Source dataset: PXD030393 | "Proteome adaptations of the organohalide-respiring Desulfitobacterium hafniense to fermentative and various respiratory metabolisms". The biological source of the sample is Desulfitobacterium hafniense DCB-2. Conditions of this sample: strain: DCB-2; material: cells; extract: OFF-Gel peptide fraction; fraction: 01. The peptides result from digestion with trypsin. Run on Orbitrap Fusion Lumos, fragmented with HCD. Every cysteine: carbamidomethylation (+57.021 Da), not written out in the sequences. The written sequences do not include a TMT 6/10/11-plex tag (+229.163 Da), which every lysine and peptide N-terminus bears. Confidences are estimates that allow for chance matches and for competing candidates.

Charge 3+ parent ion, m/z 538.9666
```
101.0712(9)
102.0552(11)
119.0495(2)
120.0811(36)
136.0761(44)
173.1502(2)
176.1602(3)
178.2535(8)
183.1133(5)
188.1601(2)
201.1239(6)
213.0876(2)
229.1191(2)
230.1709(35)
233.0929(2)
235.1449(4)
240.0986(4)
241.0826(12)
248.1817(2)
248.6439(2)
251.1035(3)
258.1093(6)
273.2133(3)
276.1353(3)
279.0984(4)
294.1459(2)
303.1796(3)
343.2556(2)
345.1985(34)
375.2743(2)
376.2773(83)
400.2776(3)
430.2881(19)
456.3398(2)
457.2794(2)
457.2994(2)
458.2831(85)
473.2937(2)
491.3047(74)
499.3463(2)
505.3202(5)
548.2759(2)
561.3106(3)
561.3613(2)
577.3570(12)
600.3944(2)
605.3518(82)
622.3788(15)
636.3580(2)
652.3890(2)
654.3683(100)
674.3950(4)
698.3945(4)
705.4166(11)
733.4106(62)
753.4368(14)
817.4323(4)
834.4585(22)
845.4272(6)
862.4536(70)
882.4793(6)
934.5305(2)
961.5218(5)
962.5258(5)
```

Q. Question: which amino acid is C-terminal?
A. Lysine [K].

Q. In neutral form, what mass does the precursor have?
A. Multiplying (m/z − 1.00728) by 3 gives a neutral mass of 1613.878 Da.

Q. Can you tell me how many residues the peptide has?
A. It contains 9 residues.

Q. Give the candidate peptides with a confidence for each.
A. DIFQEVYDK, probability 99%

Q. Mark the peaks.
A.
- y3, 654.3683
- b2, 458.2831
- y1, 376.2773
- b3, 605.3518
- y2, 491.3047
- b5, 862.4536
- b4, 733.4106
- imm. Y, 136.0761
- imm. F, 120.0811
- cleaved tag, 230.1709
- b1, 345.1985
- a5, 834.4585
- a2, 430.2881
- y4, 753.4368
- a3, 577.3570
- imm. E, 102.0552
- a4, 705.4166
- imm. Q, 101.0712
- internal QE, 258.1093
- y5, 882.4793
- internal EV-CO, 201.1239
- b5-NH3, 845.4272
- b6+i, 962.5258
- b6, 961.5218
- internal YD, 279.0984
- internal QE-H2O, 240.0986
- internal FQ, 276.1353
- internal YD-CO, 251.1035
- y3-H2O, 636.3580
- y2-H2O, 473.2937
- internal EV, 229.1191

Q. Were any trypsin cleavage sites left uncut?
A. No.

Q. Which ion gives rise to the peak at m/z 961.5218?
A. It is b6 at m/z 961.5218: the first 6 residues (DIFQEV), charge 1+.

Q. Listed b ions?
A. b1, b2, b3, b4, b5 and b6.